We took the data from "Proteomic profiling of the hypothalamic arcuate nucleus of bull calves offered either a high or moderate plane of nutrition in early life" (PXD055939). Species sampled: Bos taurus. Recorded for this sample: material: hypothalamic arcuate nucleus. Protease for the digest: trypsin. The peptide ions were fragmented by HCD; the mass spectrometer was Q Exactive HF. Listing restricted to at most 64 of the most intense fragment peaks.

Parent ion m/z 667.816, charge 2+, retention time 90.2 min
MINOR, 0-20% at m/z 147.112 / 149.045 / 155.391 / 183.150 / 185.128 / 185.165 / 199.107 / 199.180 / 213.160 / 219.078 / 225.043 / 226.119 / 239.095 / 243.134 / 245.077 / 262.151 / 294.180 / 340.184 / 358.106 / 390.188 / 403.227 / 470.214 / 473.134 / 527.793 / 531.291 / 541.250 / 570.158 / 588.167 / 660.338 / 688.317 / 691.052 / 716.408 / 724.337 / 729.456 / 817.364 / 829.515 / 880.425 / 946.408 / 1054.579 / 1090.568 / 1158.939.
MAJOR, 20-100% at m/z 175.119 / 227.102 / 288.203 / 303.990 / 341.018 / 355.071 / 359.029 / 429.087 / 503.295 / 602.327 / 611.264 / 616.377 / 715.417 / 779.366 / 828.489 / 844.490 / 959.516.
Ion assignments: y2 = 288.203 | y5 = 616.377 | y4 = 503.295 | y8 = 959.516 | y7 = 844.490 | y1 = 175.119 | y6 = 729.456 | b5-H2O = 588.167 | b2 = 245.077 | y9 = 1090.568 | b3-H2O = 358.106 | b4-H2O = 473.134
Possible identities:
#1 EDMDDLLSQLR | confident, 99%
Mods: none; Share of listed intensity explained: 27%; Organism: Bos taurus; Order not shown by the fragments: E1-D2, S8-Q9
Likely also present: GGHFAAFEEPELLAQDIR, 3+, precursor 667.33. Ions: y3 = 403.227 | b5 = 470.214 | y4 = 531.291 | b6 = 541.250 | y5 = 602.327 | b7 = 688.317 | b8 = 817.364 | y7 = 828.489 | b9 = 946.408